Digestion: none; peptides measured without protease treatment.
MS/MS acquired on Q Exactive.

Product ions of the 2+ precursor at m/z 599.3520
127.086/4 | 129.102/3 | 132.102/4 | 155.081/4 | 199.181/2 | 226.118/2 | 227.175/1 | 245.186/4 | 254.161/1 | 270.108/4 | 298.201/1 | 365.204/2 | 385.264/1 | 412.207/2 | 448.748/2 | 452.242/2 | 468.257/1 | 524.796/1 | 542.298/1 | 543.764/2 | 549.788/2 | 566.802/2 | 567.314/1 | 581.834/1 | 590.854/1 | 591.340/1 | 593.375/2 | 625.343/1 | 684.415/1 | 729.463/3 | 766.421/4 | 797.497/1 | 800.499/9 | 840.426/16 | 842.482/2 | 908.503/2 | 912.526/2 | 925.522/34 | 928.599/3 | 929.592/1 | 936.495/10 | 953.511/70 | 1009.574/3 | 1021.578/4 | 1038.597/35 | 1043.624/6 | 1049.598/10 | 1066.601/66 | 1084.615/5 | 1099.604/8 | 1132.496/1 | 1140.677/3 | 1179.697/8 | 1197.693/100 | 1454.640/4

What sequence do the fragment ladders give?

The neutral mass is 1196.689 Da for the 2+ precursor at m/z 599.3520.

y series, read from the C-terminus, beginning at water plus a proton (19.018):
y1 132.102: +113.084 = L/I
y2 245.186: +113.084 = L/I
y 729.463: +484.277 = a stretch that the mass alone does not identify
y 800.499: +71.036 = A
y 928.599: +128.100 = K
y 1043.624: +115.025 = D
y 1140.677: +97.053 = P
From the final y ion to the full peptide (MH+): 57.02 = G

Take a proton (1.007) as the start and read the b series from the N-terminus:
b2 155.081: +154.074 = a gap (could be G + P, in either order)
b3 270.108: +115.027 = D
b 625.343: +355.235 = a stretch that the mass alone does not identify
b 840.426: +215.083 = a gap (could be N + T, or Q + S, in either order)
b 953.511: +113.085 = L/I
b 1066.601: +113.090 = L/I
Taking water and the last b ion from MH+ leaves 113.09 = L/I

Across the two ladders, b 625.343 to the complement of y 729.463: 156.10 = R

Reading, N- to C-terminus: GPDKAR[gap 215.083]LLL (unresolved stretches are given as masses). L = Leu or Ile.

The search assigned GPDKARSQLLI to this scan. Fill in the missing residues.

The gap of 215.083 is SQ, calculated 215.091.
Its calculated mass is 1196.688 Da, and the precursor gives 1196.689.

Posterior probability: 0.99
Marked peaks: 1197.693 is precursor, 953.511 is b9, 1066.601 is b10, 925.522 is a9, 840.426 is b8, 936.495 is b9-NH3, 800.499 is y7, 1043.624 is y9, 245.186 is y2, 127.086 is a2, 270.108 is b3, 132.102 is y1, 155.081 is b2, 1140.677 is y10, 729.463 is y6, 928.599 is y8, 226.118 is b5-H2O^2+, 412.207 is b8-NH3^2+, 524.796 is b10-H2O^2+, 468.257 is b9-H2O^2+, 625.343 is b6, 227.175 is y2-H2O